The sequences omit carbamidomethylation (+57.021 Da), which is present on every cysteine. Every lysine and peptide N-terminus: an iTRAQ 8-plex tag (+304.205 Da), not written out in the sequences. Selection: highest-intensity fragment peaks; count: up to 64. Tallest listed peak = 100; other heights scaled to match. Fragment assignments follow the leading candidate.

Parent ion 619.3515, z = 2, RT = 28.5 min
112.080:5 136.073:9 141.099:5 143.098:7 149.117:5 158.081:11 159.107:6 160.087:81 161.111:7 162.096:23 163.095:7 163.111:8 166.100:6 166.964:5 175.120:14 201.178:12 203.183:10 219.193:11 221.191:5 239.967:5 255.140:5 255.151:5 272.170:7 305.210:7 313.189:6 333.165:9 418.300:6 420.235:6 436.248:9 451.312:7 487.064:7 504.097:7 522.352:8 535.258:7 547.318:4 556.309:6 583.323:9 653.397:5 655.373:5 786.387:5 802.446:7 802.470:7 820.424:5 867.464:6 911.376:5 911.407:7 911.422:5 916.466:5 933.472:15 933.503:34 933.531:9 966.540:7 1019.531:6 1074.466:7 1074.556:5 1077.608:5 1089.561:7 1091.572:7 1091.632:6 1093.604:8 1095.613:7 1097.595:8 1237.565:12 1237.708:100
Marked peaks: 175.120 [y1 +R], 272.170 [y2 +P], 556.309 [y5 +GQV], 655.373 [y6 +V], 802.446 [y7 +F], 436.248 [b1 +M], 583.323 [b2 +F], 867.464 [b5 +VGQ], 966.540 [b6 +V], 255.140 [y2-NH3], 305.210 [cleaved tag]
Candidates, best first:
1. MFVGQVPR (confidence 0.90)
Modified residues: only the fixed ones
Formula: C49[13C]7H92N15[15N]O13S
Calculated mass: 1236.6956 Da
Error: -5.7 ppm
Backbone bonds with an ion: 6 of 7
Protein match: CUGBP Elav-like family member 1 (Celf1, P28659)
Location: 18-25
Taxon: Mus musculus
Observed mass: 1236.688 Da

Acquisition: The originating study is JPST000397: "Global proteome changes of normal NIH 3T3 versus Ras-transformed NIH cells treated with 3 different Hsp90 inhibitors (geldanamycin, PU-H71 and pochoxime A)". The specimen is from Mus musculus. Sample conditions: material: cultured fibroblast cells; time: 24 h treatment; medium: DMEM with 10% fetal bovine serum; mixed in run: normal NIH-3T3 and Ras-transformed NIH-3T3 cells treated with vehicle (DMSO), geldanamycin, PU-H71 or pochoxime A. The proteins underwent trypsin digestion. Which instrument? TripleTOF 5600.